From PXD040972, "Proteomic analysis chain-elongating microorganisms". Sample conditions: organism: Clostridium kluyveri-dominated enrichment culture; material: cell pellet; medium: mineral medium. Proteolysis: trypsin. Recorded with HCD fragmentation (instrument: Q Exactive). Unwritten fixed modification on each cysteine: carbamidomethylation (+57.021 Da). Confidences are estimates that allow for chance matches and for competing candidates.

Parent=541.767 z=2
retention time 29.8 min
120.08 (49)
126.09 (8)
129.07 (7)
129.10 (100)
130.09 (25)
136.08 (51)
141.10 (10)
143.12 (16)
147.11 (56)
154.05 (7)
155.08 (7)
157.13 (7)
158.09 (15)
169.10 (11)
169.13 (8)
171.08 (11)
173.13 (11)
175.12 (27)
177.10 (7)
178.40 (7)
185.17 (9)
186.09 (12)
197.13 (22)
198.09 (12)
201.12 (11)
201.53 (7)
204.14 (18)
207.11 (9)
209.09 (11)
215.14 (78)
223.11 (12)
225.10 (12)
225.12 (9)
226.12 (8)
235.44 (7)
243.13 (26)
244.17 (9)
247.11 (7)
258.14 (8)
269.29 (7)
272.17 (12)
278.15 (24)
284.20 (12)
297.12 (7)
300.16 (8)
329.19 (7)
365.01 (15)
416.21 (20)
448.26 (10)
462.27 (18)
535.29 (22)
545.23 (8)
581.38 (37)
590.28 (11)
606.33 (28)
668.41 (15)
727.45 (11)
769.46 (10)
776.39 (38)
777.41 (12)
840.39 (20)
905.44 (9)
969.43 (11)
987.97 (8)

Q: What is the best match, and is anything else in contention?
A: IESM[Oxidation]ASGLMK
P(correct): 0.99
Could also be: none in contention

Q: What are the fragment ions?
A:
y1	147.11
y2	278.15
y4	448.26
y5	535.29
y6	606.33
y8	840.39
y9	969.43
b2	243.13
y1-H2O	129.10
y1-NH3	130.09
y9-CH4SO	905.44
b2-H2O	225.12
a2	215.14
internal-SGL	258.14
internal-ASGL	329.19